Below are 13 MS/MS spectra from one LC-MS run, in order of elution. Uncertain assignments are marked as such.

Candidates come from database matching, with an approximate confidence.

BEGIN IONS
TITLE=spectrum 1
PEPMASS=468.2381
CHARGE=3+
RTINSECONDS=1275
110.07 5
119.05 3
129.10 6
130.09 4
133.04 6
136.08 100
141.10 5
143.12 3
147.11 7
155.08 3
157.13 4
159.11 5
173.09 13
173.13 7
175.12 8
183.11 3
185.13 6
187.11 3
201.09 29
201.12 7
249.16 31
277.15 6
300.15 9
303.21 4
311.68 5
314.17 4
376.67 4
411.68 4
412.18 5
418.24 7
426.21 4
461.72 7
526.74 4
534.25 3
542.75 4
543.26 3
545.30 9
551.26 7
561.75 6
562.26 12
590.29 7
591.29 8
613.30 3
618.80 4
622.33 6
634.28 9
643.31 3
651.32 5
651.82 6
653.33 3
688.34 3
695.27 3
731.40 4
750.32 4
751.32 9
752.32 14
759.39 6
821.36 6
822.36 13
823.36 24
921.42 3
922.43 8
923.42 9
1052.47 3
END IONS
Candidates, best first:
  VSINNNHGNLYR via the M+2 peak, probability 0.65
Fragment ions:
y1+	175.12
y5+	622.33
y6+	759.39
y9++	551.26
y11++	651.32
b2+	187.11
y9-NH3++	542.75
a2+	159.11
imm. H	110.07
imm. Y	136.08
y11++ iso1	651.82

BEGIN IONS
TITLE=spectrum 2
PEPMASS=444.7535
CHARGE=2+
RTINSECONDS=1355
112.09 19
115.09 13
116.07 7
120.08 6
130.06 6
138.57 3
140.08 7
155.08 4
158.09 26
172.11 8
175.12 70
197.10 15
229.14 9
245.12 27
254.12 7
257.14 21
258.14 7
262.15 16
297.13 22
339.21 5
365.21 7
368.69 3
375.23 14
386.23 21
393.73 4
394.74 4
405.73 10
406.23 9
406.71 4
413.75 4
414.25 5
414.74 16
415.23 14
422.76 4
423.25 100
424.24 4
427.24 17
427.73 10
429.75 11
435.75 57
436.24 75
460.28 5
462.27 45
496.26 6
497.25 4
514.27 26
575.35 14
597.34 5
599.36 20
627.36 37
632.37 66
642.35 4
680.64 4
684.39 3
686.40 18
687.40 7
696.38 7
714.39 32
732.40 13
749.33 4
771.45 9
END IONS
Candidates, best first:
  [+43.0058]-GRGLSLSR, probability 0.90
Fragment ions:
y1+	175.12
y2+	262.15
y3+	375.23
y4+	462.27
y5+	575.35
y6+	632.37
y7++	394.74
b2+	257.14
b4+	427.24
b5+	514.27
b6+	627.36
b7+	714.39
y1-NH3+	158.09
y2-NH3+	245.12
y7-NH3+	771.45
y7-NH3++	386.23
b3-NH3+	297.13
b5-H2O+	496.26
b5-NH3+	497.25
b7-H2O+	696.38
a2+	229.14
a6+	599.36
precursor-H2O++	435.75
precursor-NH3++	436.24
internal-GLS	258.14
internal-RGLS	414.25
imm. R-NH3	112.09

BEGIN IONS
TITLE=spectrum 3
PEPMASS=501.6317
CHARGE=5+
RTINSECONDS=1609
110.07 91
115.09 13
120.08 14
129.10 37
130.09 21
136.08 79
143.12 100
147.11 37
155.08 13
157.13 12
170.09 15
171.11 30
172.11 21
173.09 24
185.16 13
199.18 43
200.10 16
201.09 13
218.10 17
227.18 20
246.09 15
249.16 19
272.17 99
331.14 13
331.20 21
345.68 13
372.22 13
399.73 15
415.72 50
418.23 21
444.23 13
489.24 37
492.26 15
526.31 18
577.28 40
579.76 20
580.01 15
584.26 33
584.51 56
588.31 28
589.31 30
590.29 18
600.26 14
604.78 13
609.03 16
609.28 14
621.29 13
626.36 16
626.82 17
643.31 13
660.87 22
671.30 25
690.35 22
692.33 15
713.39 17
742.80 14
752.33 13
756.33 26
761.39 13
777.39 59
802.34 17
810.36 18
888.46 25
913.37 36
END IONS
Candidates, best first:
  AVGRLEAVSHTSDMHCGYGDSPSK, probability 0.90
Fragment ions:
y1+	147.11
y3+	331.20
y4+	418.23
y8+	810.36
y9+	913.37
y14++	742.80
b2+	171.11
b5++	249.16
b6+	626.36
y1-H2O+	129.10
y1-NH3+	130.09
a2+	143.12
imm. H	110.07
imm. Y	136.08

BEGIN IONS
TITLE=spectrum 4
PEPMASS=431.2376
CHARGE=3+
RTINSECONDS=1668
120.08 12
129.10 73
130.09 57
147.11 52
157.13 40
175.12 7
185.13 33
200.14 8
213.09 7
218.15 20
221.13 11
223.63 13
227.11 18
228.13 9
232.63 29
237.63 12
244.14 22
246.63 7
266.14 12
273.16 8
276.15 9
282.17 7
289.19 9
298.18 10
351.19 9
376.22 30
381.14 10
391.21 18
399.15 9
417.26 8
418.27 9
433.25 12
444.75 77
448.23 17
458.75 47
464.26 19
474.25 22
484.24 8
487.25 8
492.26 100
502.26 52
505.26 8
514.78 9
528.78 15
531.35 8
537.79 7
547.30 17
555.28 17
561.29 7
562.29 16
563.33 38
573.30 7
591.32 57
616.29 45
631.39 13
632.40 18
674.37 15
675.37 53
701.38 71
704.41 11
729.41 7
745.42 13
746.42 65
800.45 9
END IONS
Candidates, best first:
  SRFTVLT[-18.0106]ESAAK, probability 0.85
Fragment ions:
y1+	147.11
y2+	218.15
y3+	289.19
y4+	376.22
y5+	505.26
y7+	701.38
y7++	351.19
y8+	800.45
b2+	244.14
b3+	391.21
b4+	492.26
b4++	246.63
b5+	591.32
b6+	704.41
b8++	458.75
b9++	502.26
b10++	537.79
b11++	573.30
y1-H2O+	129.10
y1-NH3+	130.09
y2-H2O+	200.14
y5-H2O+	487.25
b2-NH3+	227.11
b4-H2O+	474.25
b4-H2O++	237.63
b10-H2O++	528.78
a4+	464.26
a5+	563.33
internal-T[-18.0106]E	213.09
imm. F	120.08

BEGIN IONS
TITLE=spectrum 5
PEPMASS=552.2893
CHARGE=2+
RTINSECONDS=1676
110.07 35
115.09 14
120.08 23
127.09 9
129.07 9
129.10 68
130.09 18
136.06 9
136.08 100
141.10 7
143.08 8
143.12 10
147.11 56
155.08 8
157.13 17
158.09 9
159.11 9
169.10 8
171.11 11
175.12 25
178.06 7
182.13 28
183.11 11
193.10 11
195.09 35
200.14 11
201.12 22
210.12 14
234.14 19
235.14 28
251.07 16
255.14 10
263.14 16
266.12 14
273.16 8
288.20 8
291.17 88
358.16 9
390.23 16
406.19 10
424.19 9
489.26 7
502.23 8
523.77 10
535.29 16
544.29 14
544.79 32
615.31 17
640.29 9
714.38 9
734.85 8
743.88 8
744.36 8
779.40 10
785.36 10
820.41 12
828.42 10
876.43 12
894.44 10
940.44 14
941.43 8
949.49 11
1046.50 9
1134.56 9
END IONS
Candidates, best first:
  QVE[-18.0106]YLVNEK, probability 0.20
  QVEYLVNE[-18.0106]K, probability 0.15
Fragment ions, assuming the first:
y1+	147.11
y4+	489.26
y7+	876.43
b4+	502.23
b5+	615.31
b6+	714.38
b7+	828.42
y1-H2O+	129.10
y1-NH3+	130.09
b2-H2O+	210.12
b8-NH3+	940.44
a2+	200.14
imm. Y	136.08

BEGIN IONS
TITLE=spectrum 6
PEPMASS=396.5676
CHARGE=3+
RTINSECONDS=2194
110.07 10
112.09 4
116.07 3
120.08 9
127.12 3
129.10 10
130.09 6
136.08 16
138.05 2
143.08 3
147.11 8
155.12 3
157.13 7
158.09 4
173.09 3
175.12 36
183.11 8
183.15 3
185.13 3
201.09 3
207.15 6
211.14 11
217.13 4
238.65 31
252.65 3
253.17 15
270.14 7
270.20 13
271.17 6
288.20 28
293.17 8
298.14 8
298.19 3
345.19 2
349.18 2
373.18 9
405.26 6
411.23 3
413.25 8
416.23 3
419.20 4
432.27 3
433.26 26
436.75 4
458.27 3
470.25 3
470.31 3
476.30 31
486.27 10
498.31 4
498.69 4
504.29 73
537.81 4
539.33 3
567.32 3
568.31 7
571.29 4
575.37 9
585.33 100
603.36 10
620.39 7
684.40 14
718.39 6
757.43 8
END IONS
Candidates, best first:
  LRYAVDT[-18.0106]VLR, probability 0.85
Fragment ions:
y1+	175.12
y2+	288.20
y4+	470.31
y5+	585.33
y5++	293.17
y6+	684.40
y9++	537.81
b3+	433.26
b3++	217.13
b4+	504.29
b4++	252.65
b5+	603.36
b6+	718.39
y1-NH3+	158.09
y2-NH3+	271.17
y5-H2O+	567.32
y5-NH3+	568.31
b2-NH3+	253.17
b3-NH3+	416.23
a3+	405.26
a4+	476.30
a5+	575.37
internal-T[-18.0106]V-CO	155.12
internal-T[-18.0106]V	183.11
internal-VDT[-18.0106]	298.14
internal-DT[-18.0106]VL	411.23
imm. R-NH3	112.09
imm. Y	136.08

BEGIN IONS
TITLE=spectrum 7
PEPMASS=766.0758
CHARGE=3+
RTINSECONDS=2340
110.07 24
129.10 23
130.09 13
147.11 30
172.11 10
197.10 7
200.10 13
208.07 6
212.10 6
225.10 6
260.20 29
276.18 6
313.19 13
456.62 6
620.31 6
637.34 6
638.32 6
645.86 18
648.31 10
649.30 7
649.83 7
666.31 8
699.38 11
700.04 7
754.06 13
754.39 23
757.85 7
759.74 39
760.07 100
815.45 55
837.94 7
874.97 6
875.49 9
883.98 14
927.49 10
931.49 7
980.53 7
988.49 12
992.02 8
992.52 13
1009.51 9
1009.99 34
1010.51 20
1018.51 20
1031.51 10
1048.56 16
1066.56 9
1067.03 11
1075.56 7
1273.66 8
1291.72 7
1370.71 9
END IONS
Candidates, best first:
  QALESHPLEPGRPLPSPNDLK via the M+1 peak, probability 0.90
Fragment ions:
y1+	147.11
y2+	260.20
y9+	980.53
y12++	645.86
y15++	815.45
y16++	883.98
y17++	927.49
y18++	992.02
y19++	1048.56
y19+++	699.38
b2+	200.10
b3+	313.19
b6+	666.31
b19++	1018.51
y1-H2O+	129.10
y1-NH3+	130.09
y12-NH3++	637.34
y16-H2O++	874.97
y20-NH3++	1075.56
b6-H2O+	648.31
b6-NH3+	649.30
b9-NH3+	988.49
b12-NH3++	649.83
b14-H2O++	754.39
b19-H2O++	1009.51
b19-NH3++	1009.99
b20-NH3++	1066.56
a2+	172.11
precursor-H2O+++	759.74
precursor-NH3+++	760.07
internal-SH-CO	197.10
internal-PN	212.10
internal-SH	225.10
imm. H	110.07

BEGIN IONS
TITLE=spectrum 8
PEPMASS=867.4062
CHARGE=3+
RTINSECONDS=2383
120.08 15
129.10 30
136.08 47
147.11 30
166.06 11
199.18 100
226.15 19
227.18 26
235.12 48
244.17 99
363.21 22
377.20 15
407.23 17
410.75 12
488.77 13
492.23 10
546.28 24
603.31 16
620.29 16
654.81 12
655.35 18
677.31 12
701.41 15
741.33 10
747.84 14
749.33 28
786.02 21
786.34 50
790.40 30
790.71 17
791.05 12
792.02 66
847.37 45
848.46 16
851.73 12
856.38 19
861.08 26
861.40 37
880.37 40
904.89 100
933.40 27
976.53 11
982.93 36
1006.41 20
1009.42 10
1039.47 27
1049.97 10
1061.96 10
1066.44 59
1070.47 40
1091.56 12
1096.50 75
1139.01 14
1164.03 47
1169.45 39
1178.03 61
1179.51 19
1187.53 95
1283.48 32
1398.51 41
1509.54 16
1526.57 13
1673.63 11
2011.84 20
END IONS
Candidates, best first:
  LLPHKPQLFQDNCGEMEQDTEK, probability 0.99
Fragment ions:
y1+	147.11
y3+	377.20
y4+	492.23
y5+	620.29
y6+	749.33
y7+	880.37
y8+	1009.42
y9+	1066.44
y10+	1169.45
y11+	1283.48
y12+	1398.51
y13+	1526.57
y14+	1673.63
y17+	2011.84
y17++	1006.41
y18++	1070.47
y19++	1139.01
y20++	1187.53
y20+++	792.02
b2+	227.18
y1-H2O+	129.10
y13-NH3+	1509.54
y18-NH3++	1061.96
a2+	199.18
precursor-H2O+++	861.40
internal-PHK	363.21
internal-PHKPQL	701.41
imm. F	120.08

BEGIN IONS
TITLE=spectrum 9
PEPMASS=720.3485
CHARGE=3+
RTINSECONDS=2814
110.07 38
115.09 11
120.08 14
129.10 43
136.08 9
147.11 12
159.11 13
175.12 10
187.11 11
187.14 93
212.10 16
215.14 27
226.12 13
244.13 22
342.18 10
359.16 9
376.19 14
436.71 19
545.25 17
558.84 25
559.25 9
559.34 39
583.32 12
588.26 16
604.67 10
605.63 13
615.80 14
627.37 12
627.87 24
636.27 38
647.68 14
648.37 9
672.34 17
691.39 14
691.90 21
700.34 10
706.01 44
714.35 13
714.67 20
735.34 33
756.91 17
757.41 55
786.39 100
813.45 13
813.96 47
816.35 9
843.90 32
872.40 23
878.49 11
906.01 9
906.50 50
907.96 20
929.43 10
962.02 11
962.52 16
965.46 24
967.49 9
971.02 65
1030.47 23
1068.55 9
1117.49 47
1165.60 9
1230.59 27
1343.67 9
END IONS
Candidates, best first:
  [+43.0058]-SVDKDPMLLSGTHVMEGSGR, probability 0.85
Fragment ions:
y1+	175.12
y4+	376.19
y6+	636.27
y7+	735.34
y8+	872.40
y8++	436.71
y10+	1030.47
y11++	559.25
y12+	1230.59
y12++	615.80
y13+	1343.67
y13++	672.34
y15++	786.39
y16++	843.90
y17++	907.96
y17+++	605.63
y18++	965.46
b5+	588.26
b7+	816.35
b8+	929.43
b2-H2O+	212.10
precursor-H2O+++	714.35
precursor-NH3+++	714.67
internal-PML	342.18
internal-DKD	359.16
imm. H	110.07

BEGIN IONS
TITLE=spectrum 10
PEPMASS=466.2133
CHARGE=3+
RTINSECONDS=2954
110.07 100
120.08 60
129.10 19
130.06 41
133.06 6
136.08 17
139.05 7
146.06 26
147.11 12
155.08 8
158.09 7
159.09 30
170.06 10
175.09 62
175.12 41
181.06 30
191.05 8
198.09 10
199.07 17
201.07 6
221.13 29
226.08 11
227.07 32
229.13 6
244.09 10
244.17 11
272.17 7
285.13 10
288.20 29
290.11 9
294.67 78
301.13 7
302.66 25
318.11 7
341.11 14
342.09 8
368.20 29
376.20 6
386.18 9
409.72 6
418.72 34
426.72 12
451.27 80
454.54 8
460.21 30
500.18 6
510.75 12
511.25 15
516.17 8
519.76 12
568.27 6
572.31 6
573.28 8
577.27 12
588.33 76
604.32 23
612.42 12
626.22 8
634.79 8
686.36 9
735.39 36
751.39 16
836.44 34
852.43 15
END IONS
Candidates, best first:
  QDDW[+15.9949]TFHYLR, probability 0.65
  QDDWTFH[+15.9949]YLR, probability 0.05
Fragment ions, assuming the first:
y1+	175.12
y2+	288.20
y3+	451.27
y4+	588.33
y4++	294.67
y5+	735.39
y5++	368.20
y6+	836.44
y6++	418.72
y7++	519.76
y8++	577.27
y9++	634.79
b2+	244.09
y1-NH3+	158.09
y6-H2O++	409.72
y7-H2O++	510.75
y7-NH3++	511.25
y8-H2O++	568.27
b2-H2O+	226.08
b2-NH3+	227.07
b3-H2O+	341.11
b3-NH3+	342.09
precursor-H2O+++	460.21
internal-FH	285.13
internal-DW[+15.9949]-CO	290.11
internal-HY	301.13
internal-DW[+15.9949]	318.11
internal-TFH	386.18
imm. H	110.07
imm. F	120.08
imm. Y	136.08
imm. W	159.09

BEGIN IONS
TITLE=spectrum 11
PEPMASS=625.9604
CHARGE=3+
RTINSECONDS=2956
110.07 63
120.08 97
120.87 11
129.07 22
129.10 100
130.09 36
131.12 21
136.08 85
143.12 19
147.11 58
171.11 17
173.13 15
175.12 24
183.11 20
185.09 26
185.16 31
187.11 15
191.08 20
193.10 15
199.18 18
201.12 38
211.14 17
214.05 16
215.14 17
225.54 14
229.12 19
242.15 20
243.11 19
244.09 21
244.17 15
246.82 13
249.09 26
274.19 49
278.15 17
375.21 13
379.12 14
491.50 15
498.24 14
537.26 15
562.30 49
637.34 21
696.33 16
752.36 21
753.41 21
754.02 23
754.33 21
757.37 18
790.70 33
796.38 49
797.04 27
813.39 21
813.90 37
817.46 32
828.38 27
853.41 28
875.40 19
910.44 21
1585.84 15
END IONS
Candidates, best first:
  TM[+15.9949]LERNNFTDFTDVR via the M+1 peak, probability 0.99
Fragment ions:
y1+	175.12
y2+	274.19
y5+	637.34
y6+	752.36
y7+	853.41
y13++	813.90
b2+	249.09
b7+	875.40
b2-CH4SO+	185.09
imm. F	120.08

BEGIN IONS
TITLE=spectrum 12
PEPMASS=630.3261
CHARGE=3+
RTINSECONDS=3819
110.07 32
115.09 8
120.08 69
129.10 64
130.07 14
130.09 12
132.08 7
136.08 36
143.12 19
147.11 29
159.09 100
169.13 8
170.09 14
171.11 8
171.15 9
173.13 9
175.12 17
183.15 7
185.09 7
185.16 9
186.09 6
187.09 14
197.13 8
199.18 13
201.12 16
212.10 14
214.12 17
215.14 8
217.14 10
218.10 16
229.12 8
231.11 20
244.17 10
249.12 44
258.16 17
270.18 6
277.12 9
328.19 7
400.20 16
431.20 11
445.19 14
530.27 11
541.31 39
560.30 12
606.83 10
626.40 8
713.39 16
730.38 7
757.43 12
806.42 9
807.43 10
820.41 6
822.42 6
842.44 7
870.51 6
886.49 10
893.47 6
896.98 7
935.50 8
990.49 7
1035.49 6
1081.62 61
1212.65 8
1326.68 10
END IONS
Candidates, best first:
  EFWVNMPNLMTHLKK via the M+1 peak, probability 0.99
Fragment ions:
y1+	147.11
y5+	626.40
y6+	757.43
y7+	870.51
y9+	1081.62
y9++	541.31
y10+	1212.65
y10++	606.83
y11+	1326.68
y12++	713.39
y13++	806.42
b2+	277.12
y1-H2O+	129.10
y1-NH3+	130.09
b3-H2O+	445.19
a2+	249.12
internal-PN	212.10
internal-WVN	400.20
imm. H	110.07
imm. F	120.08
imm. W	159.09

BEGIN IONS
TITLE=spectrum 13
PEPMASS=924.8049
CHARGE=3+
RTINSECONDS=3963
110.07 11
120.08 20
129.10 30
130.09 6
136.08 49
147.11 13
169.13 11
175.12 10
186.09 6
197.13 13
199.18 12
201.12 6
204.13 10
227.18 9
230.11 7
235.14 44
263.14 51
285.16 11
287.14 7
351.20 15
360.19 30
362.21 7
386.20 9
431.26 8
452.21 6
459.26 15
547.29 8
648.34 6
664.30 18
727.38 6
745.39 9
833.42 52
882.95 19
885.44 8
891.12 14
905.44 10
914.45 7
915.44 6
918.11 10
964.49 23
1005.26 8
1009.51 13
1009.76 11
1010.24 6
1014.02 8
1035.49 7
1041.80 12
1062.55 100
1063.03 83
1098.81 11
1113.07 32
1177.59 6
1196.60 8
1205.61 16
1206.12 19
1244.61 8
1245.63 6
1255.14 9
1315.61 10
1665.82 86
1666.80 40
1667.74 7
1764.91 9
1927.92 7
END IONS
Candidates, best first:
  YVVGQTPVYVPYEIRVQAENDFGK via the M+1 peak, probability 0.90
Fragment ions:
y1+	147.11
y2+	204.13
y3+	351.20
y14+	1665.82
y14++	833.42
y16++	964.49
y17++	1014.02
y18++	1062.55
y19++	1113.07
y21++	1205.61
y22++	1255.14
b2+	263.14
b3+	362.21
b5+	547.29
b6+	648.34
b7+	745.39
y1-H2O+	129.10
y1-NH3+	130.09
y21-H2O++	1196.60
b7-H2O+	727.38
a2+	235.14
internal-PV-CO	169.13
internal-GQ	186.09
internal-PV	197.13
internal-QT	230.11
internal-VGQ	285.16
internal-GQT	287.14
internal-PVY	360.19
internal-VGQT	386.20
internal-PVYV	459.26
imm. F	120.08
imm. Y	136.08

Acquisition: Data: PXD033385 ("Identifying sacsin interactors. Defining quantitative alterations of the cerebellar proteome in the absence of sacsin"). The study covers Homo sapiens and Mus musculus. The study asks what sacsin, the protein lost in the neurodegenerative ataxia ARSACS, does in neurons. Endogenous sacsin was immunoprecipitated from SH-SY5Y cells differentiated into neurons, with SACS knockout cells as the negative control, to find its interactors. Label-free proteomics compared cerebella of 5-month-old Sacs knockout and wild-type mice (3 each, each injected twice). Sample conditions: strain: C57BL/6; material: cerebellum; genotype: wild type; extract: whole tissue lysate (8 M urea); method: Orbitrap Exploris 480. Digestion of the proteins employed trypsin. Fragmentation type: HCD.